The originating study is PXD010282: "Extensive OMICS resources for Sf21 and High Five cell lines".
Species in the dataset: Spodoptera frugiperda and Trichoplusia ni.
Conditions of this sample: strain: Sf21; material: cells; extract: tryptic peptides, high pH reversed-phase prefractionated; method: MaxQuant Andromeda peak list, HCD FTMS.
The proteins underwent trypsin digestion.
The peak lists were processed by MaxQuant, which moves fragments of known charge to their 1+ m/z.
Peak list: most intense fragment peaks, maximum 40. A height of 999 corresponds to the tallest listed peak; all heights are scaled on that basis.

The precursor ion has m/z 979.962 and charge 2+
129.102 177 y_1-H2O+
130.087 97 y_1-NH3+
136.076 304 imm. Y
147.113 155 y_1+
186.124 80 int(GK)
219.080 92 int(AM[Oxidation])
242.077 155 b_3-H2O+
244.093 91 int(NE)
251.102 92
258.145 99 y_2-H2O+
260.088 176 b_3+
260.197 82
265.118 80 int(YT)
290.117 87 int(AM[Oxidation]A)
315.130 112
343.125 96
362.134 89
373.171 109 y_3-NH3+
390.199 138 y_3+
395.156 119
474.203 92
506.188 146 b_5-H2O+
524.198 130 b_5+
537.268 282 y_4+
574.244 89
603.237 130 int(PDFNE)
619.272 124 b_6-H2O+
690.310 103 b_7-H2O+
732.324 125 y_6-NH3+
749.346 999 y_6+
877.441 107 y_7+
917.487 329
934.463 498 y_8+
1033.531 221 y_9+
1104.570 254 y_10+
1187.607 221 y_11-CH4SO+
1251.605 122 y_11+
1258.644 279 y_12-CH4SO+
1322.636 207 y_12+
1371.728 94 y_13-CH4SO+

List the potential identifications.
GSDYTLAM[Oxidation]AVGKPDFNEK
Probability: 99%

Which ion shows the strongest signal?
The signal at m/z 749.346 corresponds to y_6+, namely the last 6 residues (PDFNEK), charge 1+.